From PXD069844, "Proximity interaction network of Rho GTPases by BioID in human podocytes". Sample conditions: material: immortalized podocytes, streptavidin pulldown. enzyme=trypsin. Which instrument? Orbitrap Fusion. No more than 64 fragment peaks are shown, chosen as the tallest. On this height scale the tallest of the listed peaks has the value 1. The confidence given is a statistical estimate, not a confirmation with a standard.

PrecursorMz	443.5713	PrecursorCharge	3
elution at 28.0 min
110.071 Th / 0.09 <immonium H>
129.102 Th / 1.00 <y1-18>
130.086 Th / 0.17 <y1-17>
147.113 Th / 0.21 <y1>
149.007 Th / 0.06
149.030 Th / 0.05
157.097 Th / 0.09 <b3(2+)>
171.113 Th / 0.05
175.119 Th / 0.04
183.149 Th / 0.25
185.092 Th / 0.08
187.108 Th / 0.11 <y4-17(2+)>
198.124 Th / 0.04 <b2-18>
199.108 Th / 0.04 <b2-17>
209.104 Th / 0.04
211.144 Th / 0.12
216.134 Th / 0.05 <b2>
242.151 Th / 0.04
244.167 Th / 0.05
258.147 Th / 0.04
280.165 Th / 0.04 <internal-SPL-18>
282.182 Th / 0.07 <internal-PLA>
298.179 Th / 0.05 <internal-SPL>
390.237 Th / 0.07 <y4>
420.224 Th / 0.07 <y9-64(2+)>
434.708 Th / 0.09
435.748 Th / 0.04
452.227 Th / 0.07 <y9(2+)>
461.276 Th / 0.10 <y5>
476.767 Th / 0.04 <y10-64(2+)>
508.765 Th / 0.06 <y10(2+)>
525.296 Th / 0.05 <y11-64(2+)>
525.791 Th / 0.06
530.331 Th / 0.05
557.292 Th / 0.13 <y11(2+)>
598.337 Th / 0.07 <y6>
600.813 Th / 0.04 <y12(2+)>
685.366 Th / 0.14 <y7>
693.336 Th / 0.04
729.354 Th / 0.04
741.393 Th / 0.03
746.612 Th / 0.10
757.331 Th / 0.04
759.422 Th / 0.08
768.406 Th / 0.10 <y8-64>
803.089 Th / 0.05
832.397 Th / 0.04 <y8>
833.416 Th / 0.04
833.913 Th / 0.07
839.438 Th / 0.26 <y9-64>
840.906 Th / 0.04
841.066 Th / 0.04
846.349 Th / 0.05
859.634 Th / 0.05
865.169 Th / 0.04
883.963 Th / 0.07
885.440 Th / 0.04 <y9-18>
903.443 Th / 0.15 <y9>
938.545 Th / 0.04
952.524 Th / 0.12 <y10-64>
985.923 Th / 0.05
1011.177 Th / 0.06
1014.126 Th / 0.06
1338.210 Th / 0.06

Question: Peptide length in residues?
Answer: 13 residues.

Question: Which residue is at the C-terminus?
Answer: The residue is lysine (K).

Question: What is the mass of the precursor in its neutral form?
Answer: 1327.692 Da, i.e. (m/z − 1.00728) × 3.

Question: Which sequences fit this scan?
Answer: KSPLAM[+15.9949]SHASGVK (prob. 0.99)